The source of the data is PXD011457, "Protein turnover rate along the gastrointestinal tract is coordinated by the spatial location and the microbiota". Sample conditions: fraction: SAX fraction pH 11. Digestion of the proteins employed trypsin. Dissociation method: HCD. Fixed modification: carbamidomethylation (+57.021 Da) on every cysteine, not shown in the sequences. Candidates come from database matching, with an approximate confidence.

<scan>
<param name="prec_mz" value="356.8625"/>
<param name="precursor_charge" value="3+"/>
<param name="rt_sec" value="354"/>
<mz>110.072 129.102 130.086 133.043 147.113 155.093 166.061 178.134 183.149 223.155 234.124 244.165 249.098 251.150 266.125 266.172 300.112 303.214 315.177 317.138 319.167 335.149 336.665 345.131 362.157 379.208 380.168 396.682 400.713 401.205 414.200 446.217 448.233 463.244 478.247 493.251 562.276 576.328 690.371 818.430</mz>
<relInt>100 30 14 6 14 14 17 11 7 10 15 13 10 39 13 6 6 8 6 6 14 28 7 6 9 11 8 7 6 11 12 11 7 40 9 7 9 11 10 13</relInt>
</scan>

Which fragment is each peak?
110.072  immonium H
129.102  y1-H2O
130.086  y1-NH3
133.043  immonium C(cam)
147.113  y1
223.155  a2
251.150  b2
266.125  int HQ
303.214  y2
317.138  int CR
319.167  y7^3
379.208  b3
380.168  int HQN
401.205  y6-NH3^2
446.217  y3-NH3
463.244  y3
478.247  y7^2
493.251  b4
576.328  y4
690.371  y5
818.430  y6

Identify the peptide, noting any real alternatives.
{"LHQNICRK": "high, 99%"}